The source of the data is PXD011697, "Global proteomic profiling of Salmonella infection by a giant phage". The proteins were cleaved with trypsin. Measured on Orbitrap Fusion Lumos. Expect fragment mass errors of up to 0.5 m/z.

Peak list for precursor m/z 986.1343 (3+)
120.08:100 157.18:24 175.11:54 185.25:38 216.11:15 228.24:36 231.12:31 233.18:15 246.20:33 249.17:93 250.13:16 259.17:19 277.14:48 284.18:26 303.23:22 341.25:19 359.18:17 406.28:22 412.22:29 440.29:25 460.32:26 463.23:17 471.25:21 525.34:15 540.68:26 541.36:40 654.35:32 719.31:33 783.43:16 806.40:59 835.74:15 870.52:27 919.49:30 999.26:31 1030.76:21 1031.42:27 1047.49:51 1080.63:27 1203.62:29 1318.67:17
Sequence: EFFGSSQLSQFM(+15.99)DQNNPLSEITHKR (prob. 90%)
Mass error: -0.4 ppm
Intensity explained: 52%
Measured neutral mass: 2955.381 Da
Order not shown by the fragments: E1-F2, F3-L8, S9-D13, Q14-N16, P17-L18
Fragment annotation:
imm(F) 120.08
a2 249.17
y1 175.11
b2 277.14
y4 541.36
y12++ 719.31
y5 654.35
y17++ 1031.42
y9 1080.63
y7 870.52
y3 440.29
y1-H2O 157.18
b3-H2O 406.28
y2 303.23
b2-H2O 259.17
b4-H2O 463.23
b23-H2O++ 1318.67
y6 783.43